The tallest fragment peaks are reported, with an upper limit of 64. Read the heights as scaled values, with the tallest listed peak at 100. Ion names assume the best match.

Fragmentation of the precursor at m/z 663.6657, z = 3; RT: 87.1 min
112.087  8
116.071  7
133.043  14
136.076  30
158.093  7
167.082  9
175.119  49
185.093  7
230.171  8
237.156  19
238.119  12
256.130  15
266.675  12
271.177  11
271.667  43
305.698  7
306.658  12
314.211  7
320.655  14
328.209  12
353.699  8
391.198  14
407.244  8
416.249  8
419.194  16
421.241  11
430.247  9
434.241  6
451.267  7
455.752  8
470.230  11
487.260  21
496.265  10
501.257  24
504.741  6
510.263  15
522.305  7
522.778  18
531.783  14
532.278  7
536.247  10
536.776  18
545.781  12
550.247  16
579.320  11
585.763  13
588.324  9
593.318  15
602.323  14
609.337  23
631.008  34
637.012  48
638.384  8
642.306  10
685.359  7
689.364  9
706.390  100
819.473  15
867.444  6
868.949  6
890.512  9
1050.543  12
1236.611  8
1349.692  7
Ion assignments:
imm(R-NH3) 112.09
imm(C(cam)) 133.04
imm(Y) 136.08
y1-NH3 158.09
internal PS-H2O 167.08
y1 175.12
internal PS 185.09
intact tag 230.17
b2²⁺ 237.16
internal PSA-H2O 238.12
internal PSA 256.13
y2-NH3 271.18
b3-H3PO4²⁺ 271.67
b3²⁺ 320.66
b4-H3PO4²⁺ 328.21
y6²⁺ 353.70
internal PSAY 419.19
b6-H3PO4²⁺ 421.24
y3-NH3 434.24
y3 451.27
b6²⁺ 470.23
b7-H3PO4²⁺ 501.26
y4 522.31
internal PSAYI 532.28
b8-H3PO4²⁺ 536.78
b7²⁺ 550.25
b8²⁺ 585.76
b9-H3PO4²⁺ 593.32
y5 609.34
p-H3PO4³⁺ 631.01
b9²⁺ 642.31
b11-H3PO4²⁺ 685.36
y6-NH3 689.36
y6 706.39
y7 819.47
y8 890.51
y9 1050.54
y11 1236.61
y12 1349.69
Shortlist: {"[TMT6plex]-SRS[Phospho]IGEC[Carbamidomethyl]ALPSAYIR": "moderate", "[TMT6plex]-S[Phospho]RSIGEC[Carbamidomethyl]ALPSAYIR": "very low"}
The peaks do not settle the modification site.
Precursor neutral mass: 1987.975 Da

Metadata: The sample is from Mus musculus. Experimental condition: method: TMT labelled, phosphopeptide enrichment, LC-MS/MS. The proteins had been digested by trypsin. The fragmentation method was HCD.